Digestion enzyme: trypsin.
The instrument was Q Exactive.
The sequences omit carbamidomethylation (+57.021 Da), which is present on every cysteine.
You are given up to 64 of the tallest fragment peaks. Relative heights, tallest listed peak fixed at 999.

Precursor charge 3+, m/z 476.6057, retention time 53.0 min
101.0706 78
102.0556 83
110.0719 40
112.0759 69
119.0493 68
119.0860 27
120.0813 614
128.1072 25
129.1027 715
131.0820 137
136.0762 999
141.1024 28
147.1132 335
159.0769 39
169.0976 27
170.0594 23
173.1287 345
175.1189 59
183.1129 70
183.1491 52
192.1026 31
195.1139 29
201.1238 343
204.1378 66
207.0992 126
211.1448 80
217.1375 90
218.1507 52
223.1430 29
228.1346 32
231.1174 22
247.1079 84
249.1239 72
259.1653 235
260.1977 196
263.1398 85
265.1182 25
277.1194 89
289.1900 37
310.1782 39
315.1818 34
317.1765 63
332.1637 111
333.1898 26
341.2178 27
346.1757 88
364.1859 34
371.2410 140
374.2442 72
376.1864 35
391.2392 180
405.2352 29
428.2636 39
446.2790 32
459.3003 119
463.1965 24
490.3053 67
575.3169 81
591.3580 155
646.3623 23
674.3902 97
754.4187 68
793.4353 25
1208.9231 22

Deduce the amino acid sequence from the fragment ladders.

Charge 3+ and m/z 476.6057 put the neutral mass of the precursor at 1426.795 Da.

The y ions, taken from the C-terminus, build up from water plus a proton (19.018):
y1 147.1132: +128.0954 = K
y2 260.1977: +113.0845 = L/I
y3 391.2392: +131.0415 = M
y4 490.3053: +99.0661 = V
y5 591.3580: +101.0527 = T
y6 754.4187: +163.0607 = Y
Taking the last y ion from MH+ leaves 673.38 = a gap, not read here

The b-ion series, read from the N-terminus, with a start of 1.007 (one proton):
b(n) 446.2790: +445.2717 = a gap, not read here
b(n) 575.3169: +129.0379 = E
b(n) 674.3902: +99.0733 = V

That gives <gap 445.2717>EVYTVMLK; these steps do not settle the rest. L stands for leucine or isoleucine, which have the same mass.

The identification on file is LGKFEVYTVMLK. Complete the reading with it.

LGKF accounts for the 445.2717 gap (calc. 445.269).
Its calculated mass is 1426.789 Da, and the precursor gives 1426.795.

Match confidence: secure, 99%
Peaks accounted for:
102.0556: E immonium
120.0813: F immonium
129.1027: y1-18
136.0762: Y immonium
141.1024: b3-18^2
147.1132: y1
173.1287: int TV-28
183.1129: int TV-18
201.1238: int TV
231.1174: int VM
247.1079: int YT-18
249.1239: int FE-28
260.1977: y2
263.1398: int VY
265.1182: int YT
277.1194: int FE
332.1637: int TVM
346.1757: int VYT-18
364.1859: int VYT
376.1864: int FEV
391.2392: y3
428.2636: b4-18
446.2790: b4
490.3053: y4
575.3169: b5
591.3580: y5
674.3902: b6
754.4187: y6